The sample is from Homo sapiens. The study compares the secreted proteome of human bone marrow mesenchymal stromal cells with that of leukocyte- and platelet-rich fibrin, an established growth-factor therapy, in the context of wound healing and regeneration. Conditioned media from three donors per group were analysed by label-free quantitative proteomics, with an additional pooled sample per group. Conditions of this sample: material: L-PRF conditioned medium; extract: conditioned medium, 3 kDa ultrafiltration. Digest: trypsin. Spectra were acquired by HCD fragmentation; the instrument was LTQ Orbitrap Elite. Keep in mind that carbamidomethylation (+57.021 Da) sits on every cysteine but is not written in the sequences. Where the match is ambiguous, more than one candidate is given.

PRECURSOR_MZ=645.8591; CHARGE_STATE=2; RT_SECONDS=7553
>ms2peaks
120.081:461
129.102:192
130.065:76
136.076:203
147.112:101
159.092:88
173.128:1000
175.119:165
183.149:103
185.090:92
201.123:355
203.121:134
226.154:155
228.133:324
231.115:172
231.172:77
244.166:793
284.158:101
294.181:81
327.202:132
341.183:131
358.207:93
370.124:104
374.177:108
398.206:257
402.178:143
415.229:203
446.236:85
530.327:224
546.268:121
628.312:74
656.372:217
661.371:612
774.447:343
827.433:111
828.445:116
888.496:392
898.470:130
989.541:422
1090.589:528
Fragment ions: 173.128: a2, 175.119: y1, 201.123: b2, 228.133: NI internal, 284.158: b3-H2O, 374.177: IME internal, 530.327: y4, 661.371: y5, 774.447: y6, 888.496: y7, 989.541: y8, 1090.589: y9
Assignment: SLTTNIMEILR (secure)
Mods: none
Calculated mass: 1289.7013 Da
Explained intensity: 50%
Backbone bonds with an ion: 7 of 10
Source protein: Fibrinogen alpha chain (FGA, P02671)
Location: 104-114
Species: Homo sapiens
Stretches of unproven order: S1-L2, E8-L10